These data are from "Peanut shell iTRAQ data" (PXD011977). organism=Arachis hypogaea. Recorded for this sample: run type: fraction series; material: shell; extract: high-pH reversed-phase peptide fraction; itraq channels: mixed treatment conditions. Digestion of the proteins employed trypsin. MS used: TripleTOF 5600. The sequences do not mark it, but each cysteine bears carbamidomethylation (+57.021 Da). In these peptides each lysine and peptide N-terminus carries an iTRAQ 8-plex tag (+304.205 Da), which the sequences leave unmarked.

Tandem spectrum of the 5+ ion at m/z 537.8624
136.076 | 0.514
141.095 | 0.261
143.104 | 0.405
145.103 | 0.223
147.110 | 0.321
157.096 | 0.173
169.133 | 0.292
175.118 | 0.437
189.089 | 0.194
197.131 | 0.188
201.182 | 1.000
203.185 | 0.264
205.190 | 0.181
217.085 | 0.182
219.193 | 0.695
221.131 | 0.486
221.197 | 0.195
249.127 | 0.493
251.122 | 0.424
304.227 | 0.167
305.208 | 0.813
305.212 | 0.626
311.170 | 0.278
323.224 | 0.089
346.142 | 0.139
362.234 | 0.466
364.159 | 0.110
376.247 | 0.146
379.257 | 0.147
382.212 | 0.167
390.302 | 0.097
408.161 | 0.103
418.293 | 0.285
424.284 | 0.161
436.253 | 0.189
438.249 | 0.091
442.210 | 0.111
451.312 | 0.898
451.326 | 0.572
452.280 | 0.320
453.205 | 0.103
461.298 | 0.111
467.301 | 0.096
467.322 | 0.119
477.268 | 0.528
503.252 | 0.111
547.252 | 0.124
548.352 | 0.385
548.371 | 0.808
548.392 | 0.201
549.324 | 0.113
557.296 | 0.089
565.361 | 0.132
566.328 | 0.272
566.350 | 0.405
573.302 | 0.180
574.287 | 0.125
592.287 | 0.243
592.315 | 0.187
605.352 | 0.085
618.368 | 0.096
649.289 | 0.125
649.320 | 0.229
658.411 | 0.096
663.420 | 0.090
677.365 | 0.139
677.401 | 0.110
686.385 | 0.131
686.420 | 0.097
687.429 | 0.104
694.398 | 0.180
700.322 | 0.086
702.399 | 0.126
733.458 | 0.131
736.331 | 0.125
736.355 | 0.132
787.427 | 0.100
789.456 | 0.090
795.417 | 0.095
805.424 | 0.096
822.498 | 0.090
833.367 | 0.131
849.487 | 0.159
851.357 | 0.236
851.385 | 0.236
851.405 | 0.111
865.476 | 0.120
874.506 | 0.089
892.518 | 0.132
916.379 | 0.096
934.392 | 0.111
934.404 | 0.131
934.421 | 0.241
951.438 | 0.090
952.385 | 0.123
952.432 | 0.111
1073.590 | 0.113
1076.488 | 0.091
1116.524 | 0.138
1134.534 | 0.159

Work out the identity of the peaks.
451.312: y1
566.350: y2
694.398: y3
892.518: y5
362.234: b1
477.268: b2
592.287: b3
649.320: b4
736.331: b5
851.357: b6
952.432: b7
549.324: y2-NH3
677.365: y3-NH3
874.506: y5-H2O
438.249: y5-NH3^2
574.287: b3-H2O
833.367: b6-H2O
934.404: b7-H2O
1134.534: b9-H2O
408.161: int. MFE
305.212: cleaved tag

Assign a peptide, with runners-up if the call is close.
1. GDDGSDTVTFMFESPTQDK	almost certain, 99%

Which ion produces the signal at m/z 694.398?
The ion at m/z 694.398 is y3, corresponding to the last 3 residues (QDK), charge 1+.